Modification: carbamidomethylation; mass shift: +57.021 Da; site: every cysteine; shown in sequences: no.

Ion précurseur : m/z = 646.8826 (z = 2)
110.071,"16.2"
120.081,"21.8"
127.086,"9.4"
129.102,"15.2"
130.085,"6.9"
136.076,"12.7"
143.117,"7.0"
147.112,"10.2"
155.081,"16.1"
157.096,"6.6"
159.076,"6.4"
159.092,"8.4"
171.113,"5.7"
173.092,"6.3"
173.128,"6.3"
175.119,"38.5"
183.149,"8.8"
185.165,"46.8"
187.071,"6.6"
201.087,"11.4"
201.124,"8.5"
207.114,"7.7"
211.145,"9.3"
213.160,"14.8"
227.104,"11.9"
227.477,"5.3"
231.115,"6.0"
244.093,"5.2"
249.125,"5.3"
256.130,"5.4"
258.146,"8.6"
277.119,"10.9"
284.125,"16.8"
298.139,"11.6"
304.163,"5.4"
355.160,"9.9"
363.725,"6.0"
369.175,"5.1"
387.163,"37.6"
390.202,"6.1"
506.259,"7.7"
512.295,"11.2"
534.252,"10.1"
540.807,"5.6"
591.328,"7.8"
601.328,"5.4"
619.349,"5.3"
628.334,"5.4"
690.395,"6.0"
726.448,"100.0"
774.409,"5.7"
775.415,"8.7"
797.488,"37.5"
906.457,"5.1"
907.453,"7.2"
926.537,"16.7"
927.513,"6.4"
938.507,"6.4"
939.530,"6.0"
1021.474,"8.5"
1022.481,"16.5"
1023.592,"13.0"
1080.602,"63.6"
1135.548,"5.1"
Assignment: LVGPEAPLVLER
Assignment confidence: very high
Alternatives: none found
Modifications: none | Elemental formula: C59H101N15O17 | Intensity explained: 59% | Bonds covered: 7 of 11 | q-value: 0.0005 | Protein: Hydroxymethylglutaryl-CoA synthase, mitochondrial (HMGCS2, Q2KIE6) | Residues: 217-228 | Neutral mass: 1291.751 Da | Peptide ends: one end was not made by the enzyme | Stretches of unproven order: L1-V2, P7-L10
What each peak is: 127.09: GP-CO internal, 129.10: VG-CO internal, 155.08: GP internal, 157.10: VG internal, 173.09: EA-CO internal, 175.12: y1, 183.15: PL-CO internal, 185.17: a2, 201.09: EA internal, 211.15: PL internal, 213.16: b2, 227.10: PE internal, 284.13: GPE internal, 298.14: PEA internal, 304.16: y2, 355.16: GPEA internal, 363.73: y6++, 512.30: y9++, 540.81: y10++, 726.45: y6, 797.49: y7, 926.54: y8, 1023.59: y9, 1080.60: y10

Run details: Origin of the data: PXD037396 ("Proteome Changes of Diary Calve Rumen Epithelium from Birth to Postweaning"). organism=Bos taurus. Sample details: strain: Holstein; material: rumen epithelium. Protease used: trypsin. Precursors were fragmented using HCD; instrument: Q Exactive HF.